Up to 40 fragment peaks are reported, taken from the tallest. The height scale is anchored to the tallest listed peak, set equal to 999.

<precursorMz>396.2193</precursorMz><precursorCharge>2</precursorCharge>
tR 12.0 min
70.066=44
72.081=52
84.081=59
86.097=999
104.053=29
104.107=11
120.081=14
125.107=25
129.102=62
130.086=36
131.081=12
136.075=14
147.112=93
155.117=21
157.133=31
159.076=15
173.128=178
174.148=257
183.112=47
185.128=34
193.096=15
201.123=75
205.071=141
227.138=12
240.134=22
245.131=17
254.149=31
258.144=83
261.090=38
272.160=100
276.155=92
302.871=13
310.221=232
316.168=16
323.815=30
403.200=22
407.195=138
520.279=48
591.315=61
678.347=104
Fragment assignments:
147.112	y1 +K
276.155	y2 +E
407.195	y3 +M
520.279	y4 +I
591.315	y5 +A
678.347	y6 +S
201.123	b2 +LS
272.160	b3 +A
129.102	y1-H2O
130.086	y1-NH3
258.144	y2-H2O
183.112	b2-H2O
254.149	b3-H2O
173.128	a2
131.081	int(SA-CO)
157.133	int(AI-CO)
159.076	int(SA)
185.128	int(AI)
245.131	int(IM)
261.090	int(ME)
316.168	int(AIM)
403.200	int(SAIM)
84.081	imm. K-NH3
86.097	imm. L/I
104.053	imm. M
Proposed peptide: LSAIMEK (prob. 99%)
Mods: none | Chemical formula: C34H62N8O11S | Monoisotopic mass: 790.4259 Da | Error: -2.3 ppm | Cleavages seen: 6 of 6 | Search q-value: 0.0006 | Protein match: Adenylate kinase isoenzyme 1 (Ak1, Q9R0Y5) | Taxon: Mus musculus | Measured neutral mass: 790.424 Da

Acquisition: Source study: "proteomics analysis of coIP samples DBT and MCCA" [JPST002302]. Origin (species): Mus musculus. Sample details: genotype: wild type; treatment: IgG control pull-down. The peptides come from proteins digested with trypsin. These are HCD spectra acquired on Q Exactive.